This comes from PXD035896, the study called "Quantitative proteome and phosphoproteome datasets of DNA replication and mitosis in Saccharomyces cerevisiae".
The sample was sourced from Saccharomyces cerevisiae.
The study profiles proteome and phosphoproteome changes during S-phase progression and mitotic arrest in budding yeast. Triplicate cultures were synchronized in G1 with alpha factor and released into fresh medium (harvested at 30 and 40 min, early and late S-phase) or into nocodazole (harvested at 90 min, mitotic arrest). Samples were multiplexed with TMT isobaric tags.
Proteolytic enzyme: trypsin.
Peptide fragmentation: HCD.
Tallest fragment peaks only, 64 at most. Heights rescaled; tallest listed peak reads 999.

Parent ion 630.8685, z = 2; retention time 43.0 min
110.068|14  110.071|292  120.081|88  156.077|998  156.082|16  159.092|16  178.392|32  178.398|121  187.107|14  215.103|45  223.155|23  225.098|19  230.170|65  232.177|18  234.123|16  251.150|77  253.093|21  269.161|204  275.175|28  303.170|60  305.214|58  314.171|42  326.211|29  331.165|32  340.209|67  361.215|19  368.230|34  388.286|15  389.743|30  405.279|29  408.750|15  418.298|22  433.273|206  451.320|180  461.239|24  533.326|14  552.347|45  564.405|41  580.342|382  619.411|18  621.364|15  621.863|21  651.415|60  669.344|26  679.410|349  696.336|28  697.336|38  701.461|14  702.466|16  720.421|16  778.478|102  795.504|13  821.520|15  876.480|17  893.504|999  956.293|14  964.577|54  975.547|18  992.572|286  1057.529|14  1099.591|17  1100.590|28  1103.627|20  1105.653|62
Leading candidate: [+304.2071]-QFVVDVLH [99%]
Modifications: a TMTpro tag on the N-terminus
Formula: C53[13C]7H94N12[15N]2O15
Calculated mass: 1259.7199 Da
Mass error: +2.0 ppm
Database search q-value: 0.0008
Peptide ends: one end was not made by the enzyme
Assigned peaks: 110.071 (immonium H), 120.081 (immonium F), 156.077 (y1), 187.107 (internal VD-CO), 215.103 (internal VD), 251.150 (y2-H2O), 269.161 (y2), 305.214 (tag ion), 314.171 (internal VVD), 368.230 (y3), 405.279 (a1), 433.273 (b1), 461.239 (internal FVVD), 552.347 (a2), 580.342 (b2), 621.863 (precursor-H2O++), 651.415 (a3), 679.410 (b3), 778.478 (b4), 876.480 (b5-NH3), 893.504 (b5), 964.577 (a6), 975.547 (b6-NH3), 992.572 (b6), 1105.653 (b7)